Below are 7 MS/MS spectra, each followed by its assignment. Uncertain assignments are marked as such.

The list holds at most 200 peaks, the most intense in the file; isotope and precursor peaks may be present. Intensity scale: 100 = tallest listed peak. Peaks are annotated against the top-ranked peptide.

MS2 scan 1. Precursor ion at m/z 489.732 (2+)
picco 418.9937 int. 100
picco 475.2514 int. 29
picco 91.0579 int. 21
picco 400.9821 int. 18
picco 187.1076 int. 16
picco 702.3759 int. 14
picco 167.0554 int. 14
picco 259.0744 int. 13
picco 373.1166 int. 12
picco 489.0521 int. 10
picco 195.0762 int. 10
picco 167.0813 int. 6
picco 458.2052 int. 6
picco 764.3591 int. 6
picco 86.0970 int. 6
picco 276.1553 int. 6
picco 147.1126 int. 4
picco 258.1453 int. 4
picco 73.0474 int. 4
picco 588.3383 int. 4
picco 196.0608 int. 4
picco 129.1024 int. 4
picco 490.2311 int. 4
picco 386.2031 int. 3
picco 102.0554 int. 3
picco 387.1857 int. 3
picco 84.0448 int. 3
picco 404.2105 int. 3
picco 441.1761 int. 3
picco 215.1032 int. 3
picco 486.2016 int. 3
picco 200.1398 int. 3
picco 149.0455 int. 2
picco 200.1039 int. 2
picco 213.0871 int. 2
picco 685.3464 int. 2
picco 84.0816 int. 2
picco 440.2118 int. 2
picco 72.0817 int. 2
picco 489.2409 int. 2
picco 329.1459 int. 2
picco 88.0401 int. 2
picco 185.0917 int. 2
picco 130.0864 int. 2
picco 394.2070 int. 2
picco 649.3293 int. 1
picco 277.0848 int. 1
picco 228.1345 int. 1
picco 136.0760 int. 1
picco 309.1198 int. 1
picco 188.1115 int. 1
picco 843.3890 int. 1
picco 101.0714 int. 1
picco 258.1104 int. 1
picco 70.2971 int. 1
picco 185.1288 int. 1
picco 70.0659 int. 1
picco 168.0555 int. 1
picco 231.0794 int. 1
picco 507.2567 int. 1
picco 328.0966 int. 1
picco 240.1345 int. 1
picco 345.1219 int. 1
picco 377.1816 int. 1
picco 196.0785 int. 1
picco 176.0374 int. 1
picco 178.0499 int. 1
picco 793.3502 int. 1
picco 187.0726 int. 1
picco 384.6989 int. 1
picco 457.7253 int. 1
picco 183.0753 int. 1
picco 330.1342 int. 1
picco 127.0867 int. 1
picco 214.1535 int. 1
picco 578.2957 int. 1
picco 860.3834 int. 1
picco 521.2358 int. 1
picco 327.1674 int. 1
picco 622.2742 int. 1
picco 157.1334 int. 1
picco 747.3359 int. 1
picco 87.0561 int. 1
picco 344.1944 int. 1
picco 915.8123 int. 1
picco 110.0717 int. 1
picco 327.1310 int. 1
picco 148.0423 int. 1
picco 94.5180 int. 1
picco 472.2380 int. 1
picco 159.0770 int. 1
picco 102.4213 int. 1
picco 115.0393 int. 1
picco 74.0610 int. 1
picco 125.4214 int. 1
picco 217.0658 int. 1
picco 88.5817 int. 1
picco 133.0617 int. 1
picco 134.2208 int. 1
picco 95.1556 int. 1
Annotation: y1 +K at 147.11; y2 +E at 276.16; y3 +Q at 404.21; y4 +A at 475.25; y5 +I at 588.34; y6 +N at 702.38; b2 +EM[+15.9949] at 277.08; y1-H2O at 129.10; y1-NH3 at 130.09; y2-H2O at 258.15; y3-H2O at 386.20; y3-NH3 at 387.19; y6-NH3 at 685.35; b2-CH4SO at 213.09; b2-H2O at 259.07; b3-CH4SO at 327.13; b3-H2O at 373.12; b4-CH4SO at 440.21; b4-H2O at 486.20; a1 at 102.06; internal-AQE at 329.15; imm. E-H2O at 84.04; imm. K-NH3 at 84.08; imm. L/I at 86.10; imm. N at 87.06; imm. Q at 101.07
Match: EM[+15.9949]NIAQEK (confidence 99%)
Mods: oxidation on M2
Matched intensity: 32%
Bonds covered: 6 of 7
Source protein: Cbb3-type cytochrome c oxidase subunit (ccoP2, Q9I3G2)
Observed mass: 977.449 Da

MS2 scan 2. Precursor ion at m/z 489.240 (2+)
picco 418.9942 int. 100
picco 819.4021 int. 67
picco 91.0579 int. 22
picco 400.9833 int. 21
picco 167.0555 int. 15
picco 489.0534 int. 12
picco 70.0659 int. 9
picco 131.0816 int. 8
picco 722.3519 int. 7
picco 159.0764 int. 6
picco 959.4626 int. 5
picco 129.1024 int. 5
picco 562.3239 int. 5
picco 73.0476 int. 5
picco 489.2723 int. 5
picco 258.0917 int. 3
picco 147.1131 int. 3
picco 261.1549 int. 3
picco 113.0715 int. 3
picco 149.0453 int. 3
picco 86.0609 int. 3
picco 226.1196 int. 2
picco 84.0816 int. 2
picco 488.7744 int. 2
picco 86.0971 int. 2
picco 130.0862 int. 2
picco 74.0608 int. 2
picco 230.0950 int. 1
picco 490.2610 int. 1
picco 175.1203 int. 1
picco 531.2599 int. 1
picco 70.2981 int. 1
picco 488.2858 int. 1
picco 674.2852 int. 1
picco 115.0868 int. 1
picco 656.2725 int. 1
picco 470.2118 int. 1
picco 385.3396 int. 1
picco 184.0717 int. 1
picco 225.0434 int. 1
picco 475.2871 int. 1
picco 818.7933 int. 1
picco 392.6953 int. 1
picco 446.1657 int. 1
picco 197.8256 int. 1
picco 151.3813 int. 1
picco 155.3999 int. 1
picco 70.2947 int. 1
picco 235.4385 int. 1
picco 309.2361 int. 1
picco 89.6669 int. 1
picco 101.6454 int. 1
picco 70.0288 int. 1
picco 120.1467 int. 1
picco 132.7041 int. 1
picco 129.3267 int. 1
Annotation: y1 +K at 147.11; y2 +N at 261.15; y4 +TL at 475.29; y5 +S at 562.32; y6 +C[+57.0215] at 722.35; y7 +P at 819.40; b2 +GT at 159.08; y1-H2O at 129.10; y1-NH3 at 130.09; a2 at 131.08; imm. P at 70.07; imm. T at 74.06; imm. K-NH3 at 84.08; imm. L/I at 86.10
Match: GTPC[+57.0215]STLNK (confidence 99%)
Mods: carbamidomethylation on C4
Matched intensity: 36%
Bonds covered: 6 of 8
Observed mass: 976.465 Da

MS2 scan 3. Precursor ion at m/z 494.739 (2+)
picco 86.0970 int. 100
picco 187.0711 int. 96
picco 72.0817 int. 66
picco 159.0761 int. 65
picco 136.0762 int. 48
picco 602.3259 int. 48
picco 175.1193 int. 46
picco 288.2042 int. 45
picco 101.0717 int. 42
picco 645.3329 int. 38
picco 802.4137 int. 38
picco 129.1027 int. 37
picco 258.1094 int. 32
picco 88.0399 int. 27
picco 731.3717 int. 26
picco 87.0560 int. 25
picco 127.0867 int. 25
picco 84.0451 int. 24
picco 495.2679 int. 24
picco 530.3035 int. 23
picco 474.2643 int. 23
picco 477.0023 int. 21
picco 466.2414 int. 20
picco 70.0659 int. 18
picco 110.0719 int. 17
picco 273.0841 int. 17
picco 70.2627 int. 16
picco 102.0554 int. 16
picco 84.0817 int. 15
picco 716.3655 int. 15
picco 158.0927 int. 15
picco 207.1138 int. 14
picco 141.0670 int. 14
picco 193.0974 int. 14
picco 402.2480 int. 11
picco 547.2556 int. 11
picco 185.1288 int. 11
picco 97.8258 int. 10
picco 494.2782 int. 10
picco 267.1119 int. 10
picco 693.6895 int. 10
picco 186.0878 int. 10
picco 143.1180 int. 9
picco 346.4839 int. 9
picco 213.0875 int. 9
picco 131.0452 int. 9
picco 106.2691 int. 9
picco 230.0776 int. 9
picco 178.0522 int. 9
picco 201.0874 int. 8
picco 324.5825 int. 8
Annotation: y1 +R at 175.12; y2 +I at 288.20; y4 +AD at 474.26; y5 +Q at 602.33; y6 +E at 731.37; y7 +A at 802.41; b2 +DA at 187.07; b3 +A at 258.11; y1-NH3 at 158.09; a1 at 88.04; a2 at 159.08; internal-AE at 201.09; imm. E-H2O at 84.05; imm. L/I at 86.10; imm. Q at 101.07; imm. E at 102.06
Match: DAAEQADIR (confidence 99%)
Mods: none
Matched intensity: 51%
Bonds covered: 6 of 8
Observed mass: 987.463 Da

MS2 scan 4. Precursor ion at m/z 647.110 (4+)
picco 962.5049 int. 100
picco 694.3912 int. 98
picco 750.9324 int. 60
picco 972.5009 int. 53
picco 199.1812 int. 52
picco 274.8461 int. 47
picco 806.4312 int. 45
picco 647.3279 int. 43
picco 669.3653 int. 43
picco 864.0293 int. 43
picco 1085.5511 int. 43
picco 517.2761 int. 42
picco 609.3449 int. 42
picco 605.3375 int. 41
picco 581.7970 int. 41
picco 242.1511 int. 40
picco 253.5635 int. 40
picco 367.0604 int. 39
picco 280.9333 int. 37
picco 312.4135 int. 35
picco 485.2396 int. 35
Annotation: y6 at 669.37; y7 +H at 806.43; y9 +GV at 962.50; y10++ +A at 517.28; y14++ at 694.39; y15++ +L at 750.93; y17++ +LL at 864.03; b6 at 485.24; b11 at 1085.55; internal-AAV at 242.15
Match: VAGADANPYLLLAAVLAGVHHGLTNK (confidence 90%)
Mods: none
Matched intensity: 54%
Bonds covered: 8 of 25
Observed mass: 2584.411 Da

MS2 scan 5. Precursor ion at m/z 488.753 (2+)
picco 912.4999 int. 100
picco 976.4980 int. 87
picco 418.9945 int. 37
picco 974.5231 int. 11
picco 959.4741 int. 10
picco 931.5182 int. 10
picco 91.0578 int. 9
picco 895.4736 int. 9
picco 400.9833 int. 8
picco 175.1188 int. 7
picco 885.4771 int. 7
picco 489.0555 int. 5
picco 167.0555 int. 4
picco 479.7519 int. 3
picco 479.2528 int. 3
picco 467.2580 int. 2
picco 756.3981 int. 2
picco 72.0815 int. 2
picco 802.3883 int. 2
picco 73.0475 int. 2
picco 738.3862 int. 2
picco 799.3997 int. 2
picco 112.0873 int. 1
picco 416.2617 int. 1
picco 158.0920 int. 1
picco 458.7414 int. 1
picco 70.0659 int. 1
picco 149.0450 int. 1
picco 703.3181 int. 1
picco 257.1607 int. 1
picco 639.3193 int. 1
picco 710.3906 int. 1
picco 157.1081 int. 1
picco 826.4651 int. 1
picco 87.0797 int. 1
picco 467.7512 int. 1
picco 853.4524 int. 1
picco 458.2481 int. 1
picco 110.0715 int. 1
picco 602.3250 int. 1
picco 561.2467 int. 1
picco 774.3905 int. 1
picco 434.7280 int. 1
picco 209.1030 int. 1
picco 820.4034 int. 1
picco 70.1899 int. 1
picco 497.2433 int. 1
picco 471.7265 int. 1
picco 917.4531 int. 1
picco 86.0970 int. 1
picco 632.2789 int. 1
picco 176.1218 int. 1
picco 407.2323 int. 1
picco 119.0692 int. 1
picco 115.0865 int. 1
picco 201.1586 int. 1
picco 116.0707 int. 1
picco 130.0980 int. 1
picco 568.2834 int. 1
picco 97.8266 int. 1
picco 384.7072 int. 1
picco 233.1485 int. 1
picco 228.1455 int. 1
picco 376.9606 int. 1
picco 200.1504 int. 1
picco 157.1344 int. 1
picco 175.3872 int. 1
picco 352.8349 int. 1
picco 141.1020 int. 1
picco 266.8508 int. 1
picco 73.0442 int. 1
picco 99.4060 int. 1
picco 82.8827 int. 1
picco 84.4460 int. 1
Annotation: y1 +R at 175.12; y4 +AAV at 416.26; y6 +GE at 602.33; y8 +AM[+15.9949] at 820.40; b2 +RA at 228.15; b5 +M[+15.9949]GE at 561.25; b6 +A at 632.28; b7 +A at 703.32; b8 +V at 802.39; y1-H2O at 157.11; y1-NH3 at 158.09; y2-NH3 at 257.16; y8-CH4SO at 756.40; b5-CH4SO at 497.24; b6-CH4SO at 568.28; b7-CH4SO at 639.32; b8-CH4SO at 738.39; a2 at 200.15; a8 at 774.39; precursor-H2O++ at 479.75; precursor at 976.50; imm. V at 72.08; imm. R-NH3 at 112.09; y1 iso1 at 176.12
Match: RAM[+15.9949]GEAAVR (confidence 90%)
Mods: oxidation on M3
Matched intensity: 33%
Bonds covered: 7 of 8
Observed mass: 975.491 Da

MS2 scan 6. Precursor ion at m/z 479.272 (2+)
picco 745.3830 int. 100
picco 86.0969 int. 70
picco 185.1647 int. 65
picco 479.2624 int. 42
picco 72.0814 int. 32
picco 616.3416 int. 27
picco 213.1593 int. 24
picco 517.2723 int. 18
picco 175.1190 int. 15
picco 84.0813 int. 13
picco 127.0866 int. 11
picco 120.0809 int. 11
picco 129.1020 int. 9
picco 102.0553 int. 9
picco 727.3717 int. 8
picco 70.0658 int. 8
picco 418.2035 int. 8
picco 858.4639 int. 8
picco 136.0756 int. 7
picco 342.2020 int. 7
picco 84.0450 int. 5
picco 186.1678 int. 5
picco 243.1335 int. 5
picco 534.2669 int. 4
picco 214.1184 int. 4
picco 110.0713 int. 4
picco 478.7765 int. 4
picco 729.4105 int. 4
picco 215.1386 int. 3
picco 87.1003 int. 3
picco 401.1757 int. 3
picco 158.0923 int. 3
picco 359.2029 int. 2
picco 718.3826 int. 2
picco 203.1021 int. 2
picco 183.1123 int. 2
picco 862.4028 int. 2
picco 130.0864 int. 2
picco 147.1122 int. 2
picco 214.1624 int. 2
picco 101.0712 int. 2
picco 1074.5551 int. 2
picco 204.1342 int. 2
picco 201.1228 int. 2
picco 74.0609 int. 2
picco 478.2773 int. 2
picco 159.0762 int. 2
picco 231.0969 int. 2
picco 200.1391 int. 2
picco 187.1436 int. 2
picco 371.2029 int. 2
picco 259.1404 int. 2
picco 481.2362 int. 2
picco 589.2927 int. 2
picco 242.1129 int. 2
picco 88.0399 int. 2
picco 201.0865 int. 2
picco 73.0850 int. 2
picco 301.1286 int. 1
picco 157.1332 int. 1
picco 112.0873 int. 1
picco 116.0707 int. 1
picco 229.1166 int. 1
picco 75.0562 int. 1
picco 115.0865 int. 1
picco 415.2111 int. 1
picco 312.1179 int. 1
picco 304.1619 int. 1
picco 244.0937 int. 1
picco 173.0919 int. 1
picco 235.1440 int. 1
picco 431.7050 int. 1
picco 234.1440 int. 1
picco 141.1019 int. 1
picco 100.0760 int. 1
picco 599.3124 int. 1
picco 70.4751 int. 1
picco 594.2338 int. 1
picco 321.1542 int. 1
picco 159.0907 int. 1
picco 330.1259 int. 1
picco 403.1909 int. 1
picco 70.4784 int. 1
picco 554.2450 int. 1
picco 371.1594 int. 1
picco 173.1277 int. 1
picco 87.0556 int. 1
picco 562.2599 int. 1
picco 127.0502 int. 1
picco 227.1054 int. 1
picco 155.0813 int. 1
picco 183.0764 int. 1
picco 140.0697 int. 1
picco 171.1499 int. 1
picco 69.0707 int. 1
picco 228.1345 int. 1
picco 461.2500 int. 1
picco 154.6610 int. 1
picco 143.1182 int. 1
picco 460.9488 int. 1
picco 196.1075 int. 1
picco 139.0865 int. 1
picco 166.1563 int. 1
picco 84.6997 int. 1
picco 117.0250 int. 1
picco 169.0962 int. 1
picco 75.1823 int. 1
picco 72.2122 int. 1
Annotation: y1 +R at 175.12; y2 +E at 304.16; y3 +N at 418.20; y4 +V at 517.27; y4++ at 259.14; y5 +V at 616.34; y6 +E at 745.38; y7 +I at 858.46; b2 +VI at 213.16; b3 +E at 342.20; y1-NH3 at 158.09; y3-NH3 at 401.18; y5-NH3 at 599.31; y6-H2O at 727.37; a2 at 185.16; internal-EV-CO at 201.12; internal-VN at 214.12; internal-IE-CO at 215.14; internal-EV at 229.12; internal-IE at 243.13; internal-NE at 244.09; imm. V at 72.08; imm. E-H2O at 84.05; imm. L/I at 86.10; imm. N at 87.06; imm. E at 102.06; imm. R-NH3 at 112.09; imm. V iso1 at 73.09; imm. L/I iso1 at 87.10; a2 iso1 at 186.17; b2 iso1 at 214.16
Match: VIEVVNER (confidence 99%)
Mods: none
Matched intensity: 69%
Bonds covered: 7 of 7
Source protein: Uracil-DNA glycosylase (ung, Q9I5H9)
Observed mass: 956.529 Da

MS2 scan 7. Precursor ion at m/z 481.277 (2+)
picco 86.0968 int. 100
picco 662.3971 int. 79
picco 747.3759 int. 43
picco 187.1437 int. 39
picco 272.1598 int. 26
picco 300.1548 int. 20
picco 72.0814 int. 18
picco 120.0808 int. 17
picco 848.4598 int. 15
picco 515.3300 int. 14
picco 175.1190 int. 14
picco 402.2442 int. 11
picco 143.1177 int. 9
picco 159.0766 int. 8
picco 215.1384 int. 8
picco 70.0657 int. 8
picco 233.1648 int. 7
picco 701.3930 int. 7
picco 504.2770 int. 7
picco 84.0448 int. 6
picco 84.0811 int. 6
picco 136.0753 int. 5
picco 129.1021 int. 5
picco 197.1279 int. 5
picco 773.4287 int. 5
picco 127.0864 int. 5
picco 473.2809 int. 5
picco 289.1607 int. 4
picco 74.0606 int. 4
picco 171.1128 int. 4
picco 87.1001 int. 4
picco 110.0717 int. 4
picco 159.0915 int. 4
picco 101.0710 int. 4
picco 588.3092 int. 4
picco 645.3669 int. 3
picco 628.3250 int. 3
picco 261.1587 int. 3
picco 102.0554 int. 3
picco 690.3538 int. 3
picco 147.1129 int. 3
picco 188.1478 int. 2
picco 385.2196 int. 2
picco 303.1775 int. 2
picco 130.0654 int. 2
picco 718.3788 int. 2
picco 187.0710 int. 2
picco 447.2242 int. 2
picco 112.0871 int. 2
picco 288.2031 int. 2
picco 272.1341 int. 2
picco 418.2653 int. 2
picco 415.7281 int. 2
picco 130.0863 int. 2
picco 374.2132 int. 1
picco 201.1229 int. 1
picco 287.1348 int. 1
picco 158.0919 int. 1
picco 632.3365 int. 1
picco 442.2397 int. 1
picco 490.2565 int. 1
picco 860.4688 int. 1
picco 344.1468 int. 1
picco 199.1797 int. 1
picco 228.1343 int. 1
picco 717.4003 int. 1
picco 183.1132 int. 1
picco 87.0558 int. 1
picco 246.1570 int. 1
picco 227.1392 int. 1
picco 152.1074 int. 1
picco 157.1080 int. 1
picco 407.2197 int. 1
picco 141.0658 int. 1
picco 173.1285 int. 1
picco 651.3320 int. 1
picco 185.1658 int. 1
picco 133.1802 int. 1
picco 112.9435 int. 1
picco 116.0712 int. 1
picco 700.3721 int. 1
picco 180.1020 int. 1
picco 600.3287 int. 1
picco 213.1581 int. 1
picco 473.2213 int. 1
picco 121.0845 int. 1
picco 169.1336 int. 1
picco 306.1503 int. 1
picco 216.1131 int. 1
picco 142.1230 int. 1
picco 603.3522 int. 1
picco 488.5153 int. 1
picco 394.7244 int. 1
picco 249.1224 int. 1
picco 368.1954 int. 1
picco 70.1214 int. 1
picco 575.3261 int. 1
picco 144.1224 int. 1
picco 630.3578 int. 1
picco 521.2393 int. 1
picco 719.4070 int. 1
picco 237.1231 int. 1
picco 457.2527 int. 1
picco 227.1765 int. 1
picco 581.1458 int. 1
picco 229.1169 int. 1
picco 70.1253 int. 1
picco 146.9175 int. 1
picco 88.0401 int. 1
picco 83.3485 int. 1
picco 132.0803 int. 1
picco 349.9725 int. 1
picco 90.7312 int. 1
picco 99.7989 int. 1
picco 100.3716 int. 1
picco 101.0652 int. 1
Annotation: y1 +R at 175.12; y2 +N at 289.16; y3 +L at 402.24; y4 +I at 515.33; y5 +F at 662.40; y7 +GE at 848.46; b2 +IG at 171.11; b3 +E at 300.15; b4 +F at 447.22; y1-H2O at 157.11; y1-NH3 at 158.09; y2-NH3 at 272.13; y3-NH3 at 385.22; y5-NH3 at 645.37; y6-H2O at 773.43; y7-H2O++ at 415.73; a2 at 143.12; a3 at 272.16; internal-GE-CO at 159.08; internal-GE at 187.07; internal-IL-CO at 199.18; internal-IL at 227.18; internal-LN at 228.13; internal-FI-CO at 233.16; internal-FI at 261.16; imm. E-H2O at 84.04; imm. L/I at 86.10; imm. N at 87.06; imm. E at 102.06; imm. R-NH3 at 112.09; imm. F at 120.08; imm. L/I iso1 at 87.10; imm. F iso1 at 121.08; a2 iso1 at 144.12
Match: IGEFILNR (confidence 55%); else IEGFILNR (confidence 15%); else other (confidence 30%)
The order of two neighbouring residues is in doubt.
Observed mass: 960.539 Da

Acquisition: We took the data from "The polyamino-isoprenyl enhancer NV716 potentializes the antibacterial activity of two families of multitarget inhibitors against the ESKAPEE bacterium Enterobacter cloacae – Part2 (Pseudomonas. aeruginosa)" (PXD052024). The sample was taken from Pseudomonas aeruginosa BWHPSA046. Digestion: trypsin. Tandem mass spectra were obtained on Q Exactive Plus. Processing: isotope clusters collapsed and converted to charge 1; other peaks left as measured.